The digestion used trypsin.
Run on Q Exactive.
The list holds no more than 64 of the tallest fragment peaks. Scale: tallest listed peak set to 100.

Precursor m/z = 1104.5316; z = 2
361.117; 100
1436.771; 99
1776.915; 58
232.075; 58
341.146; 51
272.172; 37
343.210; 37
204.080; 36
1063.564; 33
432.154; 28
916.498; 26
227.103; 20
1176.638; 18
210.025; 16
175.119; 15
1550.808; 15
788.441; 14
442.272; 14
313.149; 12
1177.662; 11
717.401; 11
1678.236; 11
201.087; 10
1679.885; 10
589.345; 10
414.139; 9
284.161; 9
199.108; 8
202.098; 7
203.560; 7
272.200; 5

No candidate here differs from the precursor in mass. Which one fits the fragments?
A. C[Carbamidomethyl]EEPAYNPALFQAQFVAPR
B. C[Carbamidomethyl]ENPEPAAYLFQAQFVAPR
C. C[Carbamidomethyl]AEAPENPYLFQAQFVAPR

Select C (C[Carbamidomethyl]AEAPENPYLFQAQFVAPR). Matching the b and y ions to the spectrum gives 10 for A, 10 for B and 16 for C.

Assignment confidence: 99%
Peak annotations:
y1 175.12
y2 272.17
y3 343.21
y4 442.27
y5 589.35
y6 717.40
y7 788.44
y8 916.50
y9 1063.56
y10 1176.64
y12 1436.77
y13 1550.81
y15 1776.92
b2 232.08
b3 361.12
b4 432.15
b4-H2O 414.14
a2 204.08
internal-PE-CO 199.11
internal-AE 201.09
internal-PE 227.10
internal-PEN 341.15